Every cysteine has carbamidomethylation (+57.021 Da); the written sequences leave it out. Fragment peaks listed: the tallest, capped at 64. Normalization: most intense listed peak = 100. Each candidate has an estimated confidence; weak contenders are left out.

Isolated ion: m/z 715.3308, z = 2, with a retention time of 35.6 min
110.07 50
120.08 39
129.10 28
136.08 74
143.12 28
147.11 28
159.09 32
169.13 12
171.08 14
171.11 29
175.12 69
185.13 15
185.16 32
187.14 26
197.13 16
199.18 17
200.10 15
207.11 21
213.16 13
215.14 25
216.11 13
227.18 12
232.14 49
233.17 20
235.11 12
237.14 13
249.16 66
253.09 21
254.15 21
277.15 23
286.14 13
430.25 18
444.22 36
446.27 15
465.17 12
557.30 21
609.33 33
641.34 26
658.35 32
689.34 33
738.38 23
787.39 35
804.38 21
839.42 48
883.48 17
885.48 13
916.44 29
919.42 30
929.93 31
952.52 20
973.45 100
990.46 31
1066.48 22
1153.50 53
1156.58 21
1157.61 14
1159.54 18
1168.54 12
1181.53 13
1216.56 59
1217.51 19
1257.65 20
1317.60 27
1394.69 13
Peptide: LYSFDDGLNEEK, probability 0.90
Calculated mass: 1428.6409 Da
Precursor mass error: +4.3 ppm
Explained intensity: 23%
Backbone bonds with an ion: 5 of 11
Species: Bos taurus
Precursor neutral mass: 1428.647 Da
Residues the ladder does not order: L1-Y2, F4-D5, G7-E11
Annotation:
ion	m/z
y1 +K	147.11
y6	689.34
y7 +D	804.38
y9 +FD	1066.48
y10 +S	1153.50
b2 +LY	277.15
y1-H2O	129.10
a2	249.16
int(DGL)	286.14
immonium F	120.08
immonium Y	136.08
Probably mixed in: ITGWGEETLPDGR (2+), giving y1 175.12, b2 215.14, y2 232.14, y4 444.22, y5 557.30, y7 787.39, y8 916.44, y9 973.45, y10 1159.54, y11 1216.56

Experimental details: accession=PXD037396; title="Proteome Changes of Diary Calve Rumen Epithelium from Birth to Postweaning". The sample material stems from Bos taurus. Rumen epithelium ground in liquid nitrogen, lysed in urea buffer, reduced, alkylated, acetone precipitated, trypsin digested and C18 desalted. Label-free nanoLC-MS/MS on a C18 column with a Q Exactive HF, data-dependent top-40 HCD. Sample details: strain: Holstein; material: rumen epithelium. The enzyme used for digestion was trypsin. Fragmentation: HCD; instrument: Q Exactive HF.